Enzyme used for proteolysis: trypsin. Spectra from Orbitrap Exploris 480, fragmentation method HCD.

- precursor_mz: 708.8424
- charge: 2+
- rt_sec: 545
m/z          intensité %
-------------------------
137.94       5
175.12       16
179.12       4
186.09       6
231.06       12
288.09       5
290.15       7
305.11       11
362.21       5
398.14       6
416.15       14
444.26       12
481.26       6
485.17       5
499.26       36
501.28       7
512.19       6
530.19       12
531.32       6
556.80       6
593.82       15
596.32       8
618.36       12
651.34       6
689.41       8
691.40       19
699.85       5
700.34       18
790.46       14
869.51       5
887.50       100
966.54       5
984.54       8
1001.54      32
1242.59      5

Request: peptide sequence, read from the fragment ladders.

Converting the precursor at m/z 708.8424 (2+) to neutral mass gives 1415.670 Da.

Reading from the C-terminal end, the y series starts at water plus a proton (19.018):
y1 175.12: +156.10 = R
y2 290.15: +115.03 = D
y4 531.32: +241.17 = a mass that would fit K + L/I
y5 618.36: +87.04 = S
y6 689.41: +71.05 = A
y7 790.46: +101.05 = T
y8 887.50: +97.04 = P
y9 1001.54: +114.04 = N
How far from the last y ion to MH+? 415.14 = a gap, not read here

b series from the N-terminal end, starting value H+ (1.007):
b2 231.06: +230.05 = perhaps D + D
b3 288.09: +57.03 = G
b4 416.15: +128.06 = Q
b5 530.19: +114.04 = N

Result: [230.05 Da]GQNPTAS[241.17 Da]DR, incomplete where a mass is shown.

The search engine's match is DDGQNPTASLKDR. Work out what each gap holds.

230.05 Da is DD, whose residues add up to 230.054.
241.17 Da is LK, whose residues add up to 241.179.
Calculated mass 1415.664 Da; observed 1415.670 Da.

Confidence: confident
Peak identities:
175.12  y1 +R
290.15  y2 +D
531.32  y4 +LK
618.36  y5 +S
689.41  y6 +A
790.46  y7 +T
887.50  y8 +P
444.26  y8^2+
1001.54  y9 +N
501.28  y9^2+
593.82  y11^2+ +GQ
651.34  y12^2+ +D
231.06  b2 +DD
288.09  b3 +G
416.15  b4 +Q
530.19  b5 +N
1242.59  b12
869.51  y8-H2O
984.54  y9-NH3
556.80  y10-NH3^2+
398.14  b4-H2O
512.19  b5-H2O
699.85  precursor-H2O^2+
700.34  precursor-NH3^2+
186.09  internal GQ